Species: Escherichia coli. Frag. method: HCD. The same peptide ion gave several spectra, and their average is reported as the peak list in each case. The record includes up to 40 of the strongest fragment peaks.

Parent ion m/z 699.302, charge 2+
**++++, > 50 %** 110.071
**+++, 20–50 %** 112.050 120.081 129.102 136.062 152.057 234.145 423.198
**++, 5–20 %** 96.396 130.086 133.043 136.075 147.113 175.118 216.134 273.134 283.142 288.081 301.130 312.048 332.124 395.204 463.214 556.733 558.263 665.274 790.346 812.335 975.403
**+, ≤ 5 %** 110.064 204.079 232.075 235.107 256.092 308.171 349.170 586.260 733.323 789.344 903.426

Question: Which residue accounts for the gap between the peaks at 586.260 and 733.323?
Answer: The peaks are 147.063 apart, matching phenylalanine (F) with residue mass 147.068.

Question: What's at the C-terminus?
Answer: Residue: lysine (K).

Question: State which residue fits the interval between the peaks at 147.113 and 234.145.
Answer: The residue mass of serine (S) is 87.032, which matches the gap of 87.032.

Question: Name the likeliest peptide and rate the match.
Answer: DGLHYFSDNDSK
P(correct): 99%
Lower-ranked matches: none close

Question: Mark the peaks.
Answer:
imm(H): 110.071
imm(F): 120.081
y1-H2O: 129.102
y1-NH3: 130.086
imm(Y): 136.075
y1: 147.113
y2-H2O: 216.134
y2: 234.145
internal FS: 235.107
internal HY-CO: 273.134
internal HY: 301.130
internal GLH: 308.171
y3: 349.170
a4: 395.204
b4: 423.198
y4: 463.214
y9 2+: 556.733
a5: 558.263
b5: 586.260
y6: 665.274
b6: 733.323
y7: 812.335
y8: 975.403

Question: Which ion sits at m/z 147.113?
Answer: m/z 147.113 is assigned as y1, that is, the last residue (K), charge 1+.